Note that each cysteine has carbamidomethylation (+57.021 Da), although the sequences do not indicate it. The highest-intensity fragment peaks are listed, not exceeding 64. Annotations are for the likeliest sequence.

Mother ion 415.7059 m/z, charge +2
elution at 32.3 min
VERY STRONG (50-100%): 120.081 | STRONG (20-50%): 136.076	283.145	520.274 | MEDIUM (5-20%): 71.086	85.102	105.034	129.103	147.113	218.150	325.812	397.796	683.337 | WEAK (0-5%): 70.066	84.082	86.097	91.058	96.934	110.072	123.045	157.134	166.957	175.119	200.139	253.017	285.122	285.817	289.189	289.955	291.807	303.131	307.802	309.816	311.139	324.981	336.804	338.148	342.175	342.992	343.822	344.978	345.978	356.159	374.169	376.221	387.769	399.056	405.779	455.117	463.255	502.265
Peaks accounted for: 147.113 (y1 +K), 218.150 (y2 +A), 289.189 (y3 +A), 376.221 (y4 +S), 463.255 (y5 +S), 520.274 (y6 +G), 683.337 (y7 +Y), 342.175 (y7(2+)), 311.139 (b2 +FY), 129.103 (y1-H2O), 200.139 (y2-H2O), 502.265 (y6-H2O), 283.145 (a2), 303.131 (int. GSSA), 84.082 (immonium K-NH3), 120.081 (immonium F), 136.076 (immonium Y)
Candidate sequences:
1. FYGSSAAK [very high, 99%]
Molecular formula: C38H55N9O12 | Mass error: +0.3 ppm | Matched intensity: 69% | Bonds covered: 7 of 7 | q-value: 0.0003 | Organism: Trypanosoma cruzi | Precursor neutral mass: 829.397 Da

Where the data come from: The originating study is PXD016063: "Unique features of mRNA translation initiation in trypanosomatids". The study covers Leishmania tarentolae and Trypanosoma cruzi strain CL Brener. The study determines the cryo-EM structure of the 43S pre-initiation complex from Trypanosoma cruzi and compares features with mammals. Mass spectrometry identified the protein composition of purified initiation complexes, including a kinetoplastid-specific DDX60-like helicase. Proteins precipitated with ammonium acetate in methanol, trypsin digested, analysed by nanoLC-MS/MS on a Q Exactive Plus with EASY-nLC 1000. The protease used was trypsin.